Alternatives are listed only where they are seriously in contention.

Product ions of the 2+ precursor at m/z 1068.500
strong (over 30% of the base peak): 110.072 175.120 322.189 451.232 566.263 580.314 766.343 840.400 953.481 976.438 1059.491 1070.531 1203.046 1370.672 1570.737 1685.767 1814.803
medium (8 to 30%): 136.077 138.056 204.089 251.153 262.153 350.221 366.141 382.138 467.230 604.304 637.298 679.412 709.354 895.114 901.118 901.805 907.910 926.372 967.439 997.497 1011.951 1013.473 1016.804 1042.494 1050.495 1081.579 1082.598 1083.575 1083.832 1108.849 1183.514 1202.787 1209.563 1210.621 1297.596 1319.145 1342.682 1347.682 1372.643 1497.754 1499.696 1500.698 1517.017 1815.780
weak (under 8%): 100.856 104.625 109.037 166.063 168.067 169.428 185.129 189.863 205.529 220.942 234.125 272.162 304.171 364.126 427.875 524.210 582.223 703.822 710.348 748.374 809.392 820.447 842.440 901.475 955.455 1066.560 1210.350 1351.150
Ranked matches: {"LAHEDAEC[Carbamidomethyl]EKLMELYER": 0.99}
Modifications: carbamidomethylation on C8
Molecular formula: C90H142N24O32S2
Backbone bonds with an ion: 15 of 16
Protein match: ATP-binding cassette sub-family F member 2 (ABCF2, Q9UG63)
Protein's organism: Homo sapiens
Measured neutral mass: 2134.985 Da
Order taken from the database: Y15-E16
Marked peaks:
110.072  Imm-H
136.077  Imm-Y
175.120  y1
185.129  b2
322.189  b3
364.126  internal HED-H2O
382.138  internal HED
451.232  b4
467.230  y3
566.263  b5
580.314  y4
637.298  b6
709.354  y5
766.343  b7
840.400  y6
907.910  y14++
926.372  b8
953.481  y7
967.439  y15-H2O++
976.438  y15++
1011.951  y16++
1059.491  precursor-H2O++
1081.579  y8
1183.514  b10
1210.621  y9
1499.696  y11
1500.698  y11 M+1
1570.737  y12
1685.767  y13
1814.803  y14

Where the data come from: In terms of species, the sample is from Homo sapiens. Sample conditions: extract: whole proteome; method: triplex SILAC (light/medium/heavy), basic reversed-phase fractionation, Q Exactive; silac mix: light DMSO, medium lenalidomide 1 uM, heavy lenalidomide 10 uM; fraction: 16. The digest was prepared with trypsin. Fragmentation = HCD.